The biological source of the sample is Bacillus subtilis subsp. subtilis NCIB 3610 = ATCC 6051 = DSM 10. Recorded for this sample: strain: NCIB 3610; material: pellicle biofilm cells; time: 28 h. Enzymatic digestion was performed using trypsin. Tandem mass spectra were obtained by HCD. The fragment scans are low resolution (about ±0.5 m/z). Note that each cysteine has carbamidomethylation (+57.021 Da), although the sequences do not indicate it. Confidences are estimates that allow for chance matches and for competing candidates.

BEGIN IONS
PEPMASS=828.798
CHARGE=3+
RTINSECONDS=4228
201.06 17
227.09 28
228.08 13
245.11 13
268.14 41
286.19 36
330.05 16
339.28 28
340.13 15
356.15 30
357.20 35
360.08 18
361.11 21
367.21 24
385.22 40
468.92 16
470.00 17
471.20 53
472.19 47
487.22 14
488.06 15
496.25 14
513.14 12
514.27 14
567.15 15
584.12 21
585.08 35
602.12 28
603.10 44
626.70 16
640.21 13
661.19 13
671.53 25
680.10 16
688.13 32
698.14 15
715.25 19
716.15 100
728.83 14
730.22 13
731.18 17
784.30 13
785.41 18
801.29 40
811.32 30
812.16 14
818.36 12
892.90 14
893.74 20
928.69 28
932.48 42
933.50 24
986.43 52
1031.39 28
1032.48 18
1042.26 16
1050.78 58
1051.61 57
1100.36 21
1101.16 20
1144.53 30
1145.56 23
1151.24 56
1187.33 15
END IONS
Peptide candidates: {"LATVEDASELLK(but)LVNSAFQPIR": "40%"}
Peaks accounted for:
513.14,y4
818.36,y7
932.48,y8
1031.39,y9
1144.53,y10
892.90,y15^2
928.69,y16^2
1100.36,y19^2
286.19,b3
514.27,b5
268.14,b3-H2O
367.21,b4-H2O or y3-H2O
385.22,y3 or b4
496.25,b5-H2O or y4-NH3
986.43,b18^2 or y17^2
1050.78,y18^2 or b19^2
933.50,y8 isotope
1032.48,y9 isotope
1145.56,y10 isotope